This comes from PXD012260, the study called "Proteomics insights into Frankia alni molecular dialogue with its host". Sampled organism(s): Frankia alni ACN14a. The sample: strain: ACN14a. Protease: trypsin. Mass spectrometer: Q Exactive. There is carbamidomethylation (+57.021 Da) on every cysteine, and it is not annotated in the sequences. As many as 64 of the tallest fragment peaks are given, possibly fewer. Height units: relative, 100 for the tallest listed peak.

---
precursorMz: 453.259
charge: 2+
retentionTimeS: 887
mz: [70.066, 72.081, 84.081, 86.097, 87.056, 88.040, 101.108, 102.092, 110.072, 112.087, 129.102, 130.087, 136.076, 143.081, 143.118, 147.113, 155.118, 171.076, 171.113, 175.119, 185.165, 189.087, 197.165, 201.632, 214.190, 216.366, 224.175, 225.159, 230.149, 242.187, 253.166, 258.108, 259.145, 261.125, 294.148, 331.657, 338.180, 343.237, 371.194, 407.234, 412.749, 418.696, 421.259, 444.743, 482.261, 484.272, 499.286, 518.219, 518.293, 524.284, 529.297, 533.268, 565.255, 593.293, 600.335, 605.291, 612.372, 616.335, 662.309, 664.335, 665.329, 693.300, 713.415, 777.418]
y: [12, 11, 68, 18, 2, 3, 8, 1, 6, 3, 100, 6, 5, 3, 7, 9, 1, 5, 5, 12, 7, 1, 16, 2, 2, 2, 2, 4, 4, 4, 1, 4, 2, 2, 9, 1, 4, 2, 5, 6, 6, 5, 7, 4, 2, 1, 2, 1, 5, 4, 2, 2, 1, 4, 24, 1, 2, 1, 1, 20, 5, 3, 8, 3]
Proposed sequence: KIAADLM[+15.9949]K [confident]
Mods: oxidation on M7
Calculated monoisotopic mass: 904.5052 Da
Matched intensity: 69%
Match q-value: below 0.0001
Neutral mass: 904.503 Da
Residues the ladder does not order: A4-D5
Fragment ions: 147.113 (y1), 294.148 (y2), 407.234 (y3), 593.293 (y5), 664.335 (y6), 777.418 (y7), 242.187 (b2), 499.286 (b5), 612.372 (b6), 129.102 (y1-H2O), 130.087 (y1-NH3), 230.149 (y2-CH4SO), 343.237 (y3-CH4SO), 529.297 (y5-CH4SO), 600.335 (y6-CH4SO), 713.415 (y7-CH4SO), 224.175 (b2-H2O), 225.159 (b2-NH3), 482.261 (b5-NH3), 101.108 (a1), 214.190 (a2), 421.259 (parent-CH4SO^2), 444.743 (parent-NH3^2), 258.108 (AAD internal), 371.194 (IAAD internal), 84.081 (imm. K-NH3), 86.097 (imm. L/I), 88.040 (imm. D)